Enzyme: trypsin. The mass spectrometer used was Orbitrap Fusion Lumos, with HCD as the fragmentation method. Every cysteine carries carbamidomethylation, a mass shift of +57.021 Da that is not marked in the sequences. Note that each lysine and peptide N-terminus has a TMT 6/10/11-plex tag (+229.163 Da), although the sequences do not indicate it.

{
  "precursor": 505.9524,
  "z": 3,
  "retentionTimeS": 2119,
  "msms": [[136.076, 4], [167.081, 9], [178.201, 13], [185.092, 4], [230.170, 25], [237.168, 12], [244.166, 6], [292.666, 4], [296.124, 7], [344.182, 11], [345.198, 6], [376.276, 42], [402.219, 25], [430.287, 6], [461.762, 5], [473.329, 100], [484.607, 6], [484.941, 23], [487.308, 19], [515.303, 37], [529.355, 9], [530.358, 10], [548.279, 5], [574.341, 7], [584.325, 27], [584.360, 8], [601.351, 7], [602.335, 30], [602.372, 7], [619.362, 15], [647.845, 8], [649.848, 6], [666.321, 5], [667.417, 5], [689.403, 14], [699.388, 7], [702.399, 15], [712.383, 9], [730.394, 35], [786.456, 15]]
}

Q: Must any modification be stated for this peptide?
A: The answer is no.

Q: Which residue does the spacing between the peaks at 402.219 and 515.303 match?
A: A difference of 113.084 is observed; it matches leucine or isoleucine (L/I), residue mass 113.084.

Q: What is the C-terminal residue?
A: Lysine (K).

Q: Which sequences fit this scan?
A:
- DGLSQPSEPK (prob. 0.99)

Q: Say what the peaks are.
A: y1 +K at 376.276, y2 +P at 473.329, y2++ at 237.168, y3 +E at 602.372, y4 +S at 689.403, y5 +P at 786.456, b1 +D at 345.198, b2 +G at 402.219, b3 +L at 515.303, b4 +S at 602.335, b5 +Q at 730.394, y3-H2O at 584.360, b4-H2O at 584.325, b5-H2O at 712.383, a3 at 487.308, a4 at 574.341, a5 at 702.399, PS-H2O internal at 167.081, PS internal at 185.092, cleaved tag at 230.170

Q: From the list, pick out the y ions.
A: y1, y2, y3, y4 and y5.

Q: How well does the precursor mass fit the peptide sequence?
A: Calc. m/z 505.9521, error +0.5 ppm.

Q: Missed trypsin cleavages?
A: Missed sites: 0.

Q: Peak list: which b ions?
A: b1, b2, b3, b4 and b5.